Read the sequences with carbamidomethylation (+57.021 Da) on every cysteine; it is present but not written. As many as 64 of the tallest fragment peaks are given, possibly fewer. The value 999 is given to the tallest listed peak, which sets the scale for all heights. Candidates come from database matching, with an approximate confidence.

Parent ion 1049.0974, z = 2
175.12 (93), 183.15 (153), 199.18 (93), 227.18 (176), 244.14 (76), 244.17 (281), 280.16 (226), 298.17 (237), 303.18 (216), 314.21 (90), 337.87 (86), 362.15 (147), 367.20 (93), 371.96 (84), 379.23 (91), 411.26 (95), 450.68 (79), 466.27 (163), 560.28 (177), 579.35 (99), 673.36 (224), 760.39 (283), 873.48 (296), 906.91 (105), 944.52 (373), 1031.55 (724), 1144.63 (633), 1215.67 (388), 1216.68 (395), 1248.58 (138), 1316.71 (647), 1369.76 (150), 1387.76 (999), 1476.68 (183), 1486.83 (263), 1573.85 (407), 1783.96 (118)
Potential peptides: {"LLSPLSVATALSALSLGAEQR": "99%"}
Molecular formula: C92H161N25O30; Error: -1.8 ppm; Share of listed intensity explained: 79%; Bonds covered: 17 of 20; Precursor neutral mass: 2096.180 Da; Cleavage: one end was not made by the enzyme; Stretches of unproven order: G17-E19
Ion assignments:
ion	m/z
y1	175.12
a2	199.18
b2	227.18
int LSP-H2O	280.16
int LSP	298.17
y2	303.18
b3	314.21
b4	411.26
y5	560.28
y6	673.36
y7	760.39
y8	873.48
y9	944.52
y10	1031.55
y11	1144.63
y12	1215.67
y12 isotope	1216.68
y13	1316.71
y14	1387.76
y15	1486.83
y16	1573.85
y18	1783.96

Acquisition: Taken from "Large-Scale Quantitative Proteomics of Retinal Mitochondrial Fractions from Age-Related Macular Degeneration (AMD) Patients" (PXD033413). The sample comes from Homo sapiens. Sample conditions: material: retinal pigment epithelium, organelle-enriched fraction; clinical group: early AMD (Minnesota Grading System stage 2). Proteins were proteolysed with trypsin. Acquired on Orbitrap Fusion Lumos.